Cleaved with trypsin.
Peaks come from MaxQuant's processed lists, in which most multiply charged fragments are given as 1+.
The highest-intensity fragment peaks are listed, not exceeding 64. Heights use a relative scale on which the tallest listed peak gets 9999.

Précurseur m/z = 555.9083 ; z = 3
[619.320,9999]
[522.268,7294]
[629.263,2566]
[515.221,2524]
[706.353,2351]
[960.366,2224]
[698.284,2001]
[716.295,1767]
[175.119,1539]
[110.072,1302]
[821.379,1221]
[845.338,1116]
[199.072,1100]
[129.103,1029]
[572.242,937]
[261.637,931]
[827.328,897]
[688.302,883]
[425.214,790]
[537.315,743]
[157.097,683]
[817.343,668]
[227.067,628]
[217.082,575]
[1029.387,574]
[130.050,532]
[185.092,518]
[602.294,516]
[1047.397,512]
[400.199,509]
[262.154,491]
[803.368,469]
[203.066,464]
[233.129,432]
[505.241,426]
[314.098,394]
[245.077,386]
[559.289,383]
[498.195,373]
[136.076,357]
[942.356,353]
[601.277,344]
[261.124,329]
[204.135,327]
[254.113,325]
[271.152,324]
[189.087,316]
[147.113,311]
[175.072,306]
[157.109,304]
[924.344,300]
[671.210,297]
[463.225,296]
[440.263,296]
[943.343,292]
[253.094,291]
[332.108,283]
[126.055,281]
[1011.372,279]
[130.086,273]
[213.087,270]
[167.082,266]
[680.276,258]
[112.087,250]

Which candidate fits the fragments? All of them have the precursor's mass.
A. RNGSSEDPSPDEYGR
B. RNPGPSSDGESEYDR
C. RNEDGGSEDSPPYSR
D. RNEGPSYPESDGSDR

C, that is, RNEDGGSEDSPPYSR. Matched b and y ions: 3 for A, 3 for B, 17 for C and 4 for D.

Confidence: 0.99
Ion assignments:
175.119 → y1
262.154 → y2
425.214 → y3
522.268 → y4
261.637 → y4^2
619.320 → y5
706.353 → y6
821.379 → y7
698.284 → y13^2
271.152 → b2
515.221 → b4
572.242 → b5
629.263 → b6
716.295 → b7
845.338 → b8
960.366 → b9
1047.397 → b10
157.109 → y1-H2O
505.241 → y4-NH3
602.294 → y5-NH3
803.368 → y7-H2O
498.195 → b4-NH3
827.328 → b8-H2O
942.356 → b9-H2O
943.343 → b9-NH3
1029.387 → b10-H2O
688.302 → a7
817.343 → a8
157.097 → int SP-CO
167.082 → int SP-H2O
175.072 → int DS-CO
185.092 → int SP
189.087 → int SE-CO
199.072 → int SE-H2O
203.066 → int DS
217.082 → int SE
227.067 → int ED-H2O
233.129 → int PY-CO
245.077 → int ED
261.124 → int PY
314.098 → int SED-H2O
332.108 → int SED
112.087 → Imm-R-NH3
136.076 → Imm-Y